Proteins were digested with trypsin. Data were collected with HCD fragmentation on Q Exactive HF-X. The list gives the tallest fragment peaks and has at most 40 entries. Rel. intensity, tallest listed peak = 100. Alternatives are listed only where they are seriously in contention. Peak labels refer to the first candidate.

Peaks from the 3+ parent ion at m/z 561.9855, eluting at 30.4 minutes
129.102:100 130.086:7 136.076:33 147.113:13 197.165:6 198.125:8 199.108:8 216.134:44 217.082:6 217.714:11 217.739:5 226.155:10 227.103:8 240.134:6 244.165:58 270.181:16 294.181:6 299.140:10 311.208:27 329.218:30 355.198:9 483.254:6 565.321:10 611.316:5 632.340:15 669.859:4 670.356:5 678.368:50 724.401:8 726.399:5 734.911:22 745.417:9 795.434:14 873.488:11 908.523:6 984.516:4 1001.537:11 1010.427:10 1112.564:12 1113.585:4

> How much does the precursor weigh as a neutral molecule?
Mass (neutral) 1682.935 Da, computed as (m/z − 1.00728) × 3.

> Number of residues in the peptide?
A total of 15 residues.

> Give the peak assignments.
y1 +K at 147.113, y2 +P at 244.165, y6 at 632.340, y7 +L at 745.417, y8 +Q at 873.488, y9 +Q at 1001.537, y10^2+ +K at 565.321, y12^2+ +PE at 678.368, y13^2+ +L at 734.911, b2 +SK at 216.134, b3 +L at 329.218, y1-H2O at 129.102, y1-NH3 at 130.086, y2-H2O at 226.155, y9-NH3 at 984.516, y12-NH3^2+ at 669.859, y13-NH3^2+ at 726.399, b2-H2O at 198.125, b2-NH3 at 199.108, b3-H2O at 311.208, int(PE) at 227.103, int(PEK) at 355.198, int(PEKQ) at 483.254, int(PEKQQ) at 611.316, int(PEKQQL) at 724.401, imm(Y) at 136.076, y12-NH3^2+ 13C at 670.356

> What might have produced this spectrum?
SKLPEKQQLAPGYPK
Estimated probability: 99%

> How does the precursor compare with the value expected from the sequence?
The theoretical value, m/z 561.9858, yields a relative error of -0.5 ppm.

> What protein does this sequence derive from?
Treacle protein (Tcof1, O08784), residues 971 to 985.